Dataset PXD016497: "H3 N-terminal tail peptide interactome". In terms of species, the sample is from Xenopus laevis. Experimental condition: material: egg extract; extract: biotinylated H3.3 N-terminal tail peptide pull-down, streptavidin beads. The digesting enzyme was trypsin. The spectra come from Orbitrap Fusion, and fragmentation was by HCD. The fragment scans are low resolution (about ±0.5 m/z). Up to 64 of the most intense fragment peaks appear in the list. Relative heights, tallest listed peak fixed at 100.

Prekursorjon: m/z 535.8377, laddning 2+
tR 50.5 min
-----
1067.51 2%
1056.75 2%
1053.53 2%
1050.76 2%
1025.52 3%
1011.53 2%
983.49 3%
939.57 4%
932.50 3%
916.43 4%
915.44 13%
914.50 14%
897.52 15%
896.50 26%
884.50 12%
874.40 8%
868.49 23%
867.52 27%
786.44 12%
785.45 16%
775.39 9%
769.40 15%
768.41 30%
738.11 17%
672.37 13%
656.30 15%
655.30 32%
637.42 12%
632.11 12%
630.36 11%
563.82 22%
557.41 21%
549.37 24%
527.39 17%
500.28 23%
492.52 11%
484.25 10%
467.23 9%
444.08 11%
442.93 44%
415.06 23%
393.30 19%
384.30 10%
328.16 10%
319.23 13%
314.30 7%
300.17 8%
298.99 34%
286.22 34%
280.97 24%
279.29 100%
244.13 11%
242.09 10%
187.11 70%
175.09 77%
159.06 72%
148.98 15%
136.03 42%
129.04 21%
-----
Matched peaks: 279.29 [y4++] | 175.09 [y1] | 159.06 [a2] | 187.11 [b2] | 442.93 [y7++] | 286.22 [b3] | 867.52 [y7-NH3] | 896.50 [b8] | 557.41 [y4] | 393.30 [y6++] | 785.45 [y6] | 897.52 [b8 13C] | 672.37 [y5] | 884.50 [y7] | 492.52 [y8++] | 314.30 [y2-NH3] | 983.49 [y8]
Candidate peptides:
1) SVVLDLLRR - 99%
PTMs: none
Formula: C47H87N15O13
Theoretical neutral mass: 1069.6608 Da
Precursor error: +0.1 ppm
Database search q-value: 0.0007
Species: Xenopus laevis
Measured neutral mass: 1069.661 Da